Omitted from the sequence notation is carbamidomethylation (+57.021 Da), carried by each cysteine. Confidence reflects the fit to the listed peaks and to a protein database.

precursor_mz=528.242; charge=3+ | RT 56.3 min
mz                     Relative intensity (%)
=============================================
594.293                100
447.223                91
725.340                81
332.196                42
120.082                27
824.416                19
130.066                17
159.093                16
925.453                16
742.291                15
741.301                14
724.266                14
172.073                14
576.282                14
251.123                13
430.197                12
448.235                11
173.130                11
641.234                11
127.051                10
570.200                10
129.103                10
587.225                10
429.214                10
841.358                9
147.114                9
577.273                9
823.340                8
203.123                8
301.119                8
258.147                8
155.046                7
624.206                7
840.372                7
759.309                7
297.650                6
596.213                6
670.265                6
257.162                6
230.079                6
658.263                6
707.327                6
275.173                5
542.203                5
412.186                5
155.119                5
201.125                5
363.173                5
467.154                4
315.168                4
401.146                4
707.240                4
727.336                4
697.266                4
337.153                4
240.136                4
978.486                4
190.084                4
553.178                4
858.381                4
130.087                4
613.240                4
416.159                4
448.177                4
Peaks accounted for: {"120.082": "imm. F", "129.103": "y1-18", "130.087": "y1-17", "147.114": "y1", "155.046": "b2-17", "159.093": "imm. W", "172.073": "b2", "173.130": "int(TV-28)", "201.125": "int(TV)", "230.079": "int(ND)", "257.162": "y2-18", "258.147": "y2-17", "275.173": "y2", "297.650": "y5^2", "301.119": "int(N(+0.98)GQ)", "315.168": "y3-17", "332.196": "y3", "363.173": "y6^2", "401.146": "b4", "416.159": "int(DNW)", "429.214": "y4-18", "430.197": "y4-17", "447.223": "y4", "570.200": "b5-17", "587.225": "b5", "594.293": "y5", "641.234": "b6-17", "658.263": "b6", "725.340": "y6", "741.301": "b7-18", "742.291": "b7-17", "759.309": "b7", "840.372": "b8-18", "841.358": "b8-17", "858.381": "b8", "925.453": "y8", "978.486": "y9-18"}
Top hit: GNDNWATVMFN(+0.98)GQK, 99%
PTMs: deamidation on N11
Chemical formula: C68H99N19O23S
Bonds covered: 11 of 13
Residues the ladder does not order: G1-N2, D3-N4

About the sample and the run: Sampled organism(s): Homo sapiens. Proteolytic enzyme: trypsin. Method used for fragmentation: HCD.